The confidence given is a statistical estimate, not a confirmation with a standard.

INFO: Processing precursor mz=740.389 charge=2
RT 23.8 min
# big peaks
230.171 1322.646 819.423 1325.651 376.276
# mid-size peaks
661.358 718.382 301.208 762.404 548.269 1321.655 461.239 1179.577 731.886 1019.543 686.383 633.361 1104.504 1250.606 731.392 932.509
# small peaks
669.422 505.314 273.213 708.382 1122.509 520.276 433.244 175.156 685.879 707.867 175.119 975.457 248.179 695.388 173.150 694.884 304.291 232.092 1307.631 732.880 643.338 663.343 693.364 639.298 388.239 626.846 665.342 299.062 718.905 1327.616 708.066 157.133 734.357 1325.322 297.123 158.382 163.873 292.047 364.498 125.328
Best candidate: [TMT6plex]-AC[Carbamidomethyl]SLGPC[Carbamidomethyl]EK[TMT6plex] (secure)
Mods: a TMT 6/10/11-plex tag on the N-terminus, carbamidomethylation on C2, carbamidomethylation on C7 and a TMT 6/10/11-plex tag on K9; Elemental formula: C56[13C]8H108N14[15N]2O19S2; Calculated monoisotopic mass: 1478.7627 Da; Explained intensity: 62%; Backbone bonds with an ion: 8 of 8
Fragment matches: y1 (376.276), y2 (505.314), y3 (665.342), y4 (762.404), y5 (819.423), y6 (932.509), y7 (1019.543), y8 (1179.577), b1 (301.208), b2 (461.239), b3 (548.269), b4 (661.358), b5 (718.382), b7 (975.457), b8 (1104.504), b4-H2O (643.338), a1 (273.213), a2 (433.244), a3 (520.276), a4 (633.361), precursor-H2O++ (731.392), precursor-NH3++ (731.886), whole tag (230.171)

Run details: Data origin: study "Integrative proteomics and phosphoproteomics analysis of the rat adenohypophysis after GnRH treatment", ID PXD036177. The material is from Rattus norvegicus. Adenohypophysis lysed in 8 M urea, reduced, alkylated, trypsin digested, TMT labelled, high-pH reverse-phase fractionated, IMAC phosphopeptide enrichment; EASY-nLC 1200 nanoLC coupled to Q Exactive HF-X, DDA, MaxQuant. Enzyme: trypsin. Which fragmentation method? HCD.